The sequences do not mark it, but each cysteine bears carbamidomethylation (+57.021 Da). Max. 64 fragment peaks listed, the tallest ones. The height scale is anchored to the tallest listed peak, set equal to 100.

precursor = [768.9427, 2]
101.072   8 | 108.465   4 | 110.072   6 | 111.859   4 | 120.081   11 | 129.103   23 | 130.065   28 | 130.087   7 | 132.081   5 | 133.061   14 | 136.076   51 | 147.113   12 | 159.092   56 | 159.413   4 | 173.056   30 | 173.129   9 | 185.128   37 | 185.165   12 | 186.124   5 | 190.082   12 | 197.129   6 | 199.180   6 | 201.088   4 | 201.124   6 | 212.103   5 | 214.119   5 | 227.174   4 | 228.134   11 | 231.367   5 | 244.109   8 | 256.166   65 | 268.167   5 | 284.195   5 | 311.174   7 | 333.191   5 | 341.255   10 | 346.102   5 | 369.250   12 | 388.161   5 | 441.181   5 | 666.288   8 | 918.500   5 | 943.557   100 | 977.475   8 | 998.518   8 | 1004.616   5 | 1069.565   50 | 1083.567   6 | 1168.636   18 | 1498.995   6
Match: LAALVANFTNVYIK
Confidence: very likely, 90%
Could also be: none in contention
Elemental formula: C73H117N17O19 | Theoretical neutral mass: 1535.8712 Da | Mass error: -0.2 ppm | Matched intensity: 42% | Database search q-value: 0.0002 | Source protein: Polyadenylate-binding protein (Tb09.211.0930, Q38E63) | Position in protein: 195-208
Explained peaks: 147.113 (y(1) +K), 998.518 (y(8)), 1069.565 (y(9) +A), 1168.636 (y(10) +V), 185.128 (b(2) +LA), 256.166 (b(3) +A), 369.250 (b(4) +L), 129.103 (y(1)-H2O), 130.087 (y(1)-NH3), 341.255 (a(4)), 284.195 (internal-ALV), 120.081 (Imm-F), 136.076 (Imm-Y)

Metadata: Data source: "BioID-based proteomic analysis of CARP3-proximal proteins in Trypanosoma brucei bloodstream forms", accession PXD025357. Species of origin: Trypanosoma brucei. Recorded for this sample: material: cells; time: bloodstream form. Digestion protease: trypsin. Tandem mass spectra were obtained on Q Exactive. These are deconvoluted peaks, so an ion of higher charge, the precursor included, can appear at its 1+ m/z.